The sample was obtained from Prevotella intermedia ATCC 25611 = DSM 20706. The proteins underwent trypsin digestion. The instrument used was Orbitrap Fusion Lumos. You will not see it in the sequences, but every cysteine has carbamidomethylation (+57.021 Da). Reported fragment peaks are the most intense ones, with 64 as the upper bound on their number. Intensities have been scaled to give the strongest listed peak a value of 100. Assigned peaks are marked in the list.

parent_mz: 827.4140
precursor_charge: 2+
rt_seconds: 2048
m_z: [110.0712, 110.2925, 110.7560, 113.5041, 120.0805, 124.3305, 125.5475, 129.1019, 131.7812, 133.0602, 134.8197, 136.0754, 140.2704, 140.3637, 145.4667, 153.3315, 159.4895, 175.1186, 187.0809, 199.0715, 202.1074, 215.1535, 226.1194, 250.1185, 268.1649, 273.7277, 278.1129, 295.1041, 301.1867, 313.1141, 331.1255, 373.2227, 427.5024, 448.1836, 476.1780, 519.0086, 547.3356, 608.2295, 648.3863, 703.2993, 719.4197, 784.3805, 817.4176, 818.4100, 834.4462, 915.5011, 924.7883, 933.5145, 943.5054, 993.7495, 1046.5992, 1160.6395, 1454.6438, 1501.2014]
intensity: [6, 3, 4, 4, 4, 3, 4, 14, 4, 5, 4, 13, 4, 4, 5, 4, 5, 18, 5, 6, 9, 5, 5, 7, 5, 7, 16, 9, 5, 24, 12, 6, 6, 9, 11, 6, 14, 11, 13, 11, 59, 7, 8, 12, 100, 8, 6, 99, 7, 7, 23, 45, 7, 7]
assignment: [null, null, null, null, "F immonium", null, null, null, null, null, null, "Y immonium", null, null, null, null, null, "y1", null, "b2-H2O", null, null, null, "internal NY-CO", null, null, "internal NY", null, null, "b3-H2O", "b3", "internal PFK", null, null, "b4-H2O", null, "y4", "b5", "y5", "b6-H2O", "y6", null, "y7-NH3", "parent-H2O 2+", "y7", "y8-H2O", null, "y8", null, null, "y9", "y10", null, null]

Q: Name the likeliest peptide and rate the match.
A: ESNYNIVDATPFKR (0.99)

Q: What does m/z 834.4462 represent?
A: The signal at m/z 834.4462 corresponds to y7, namely the last 7 residues (DATPFKR), charge 1+.

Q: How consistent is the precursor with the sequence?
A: Error in ppm: -1.4 (calculated m/z 827.4152).